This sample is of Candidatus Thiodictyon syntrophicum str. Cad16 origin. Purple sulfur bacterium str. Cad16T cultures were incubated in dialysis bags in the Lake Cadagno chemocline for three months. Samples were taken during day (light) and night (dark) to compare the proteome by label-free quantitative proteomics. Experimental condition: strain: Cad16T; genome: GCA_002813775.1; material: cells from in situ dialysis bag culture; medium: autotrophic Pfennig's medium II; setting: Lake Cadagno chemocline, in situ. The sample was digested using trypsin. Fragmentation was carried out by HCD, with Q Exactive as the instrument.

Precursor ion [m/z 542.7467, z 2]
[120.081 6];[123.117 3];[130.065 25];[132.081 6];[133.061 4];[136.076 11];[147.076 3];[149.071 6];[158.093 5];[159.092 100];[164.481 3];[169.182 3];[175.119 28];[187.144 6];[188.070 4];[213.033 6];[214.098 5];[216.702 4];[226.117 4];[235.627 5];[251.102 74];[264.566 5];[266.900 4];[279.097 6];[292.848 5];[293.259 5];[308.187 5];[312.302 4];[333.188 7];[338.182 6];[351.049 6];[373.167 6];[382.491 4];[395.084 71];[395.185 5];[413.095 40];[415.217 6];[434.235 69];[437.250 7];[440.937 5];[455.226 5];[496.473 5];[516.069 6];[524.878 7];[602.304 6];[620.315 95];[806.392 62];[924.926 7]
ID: DYWWTSAR
Certainty: 99%
Other contenders: n/a
Modified residues: none
Precursor mass error: +1.3 ppm
Bond coverage: 5 of 7
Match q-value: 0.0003
Protein: Metalloprotease PmbA (THSYN_02770, A0A2K8U330)
Measured neutral mass: 1083.479 Da
Assigned peaks: 136.076 (imm. Y); 158.093 (y1-17); 159.092 (imm. W); 175.119 (y1); 251.102 (a2); 279.097 (b2); 333.188 (y3); 373.167 (internal-WW); 395.185 (y6-17(2+)); 434.235 (y4); 602.304 (y5-18); 620.315 (y5); 806.392 (y6)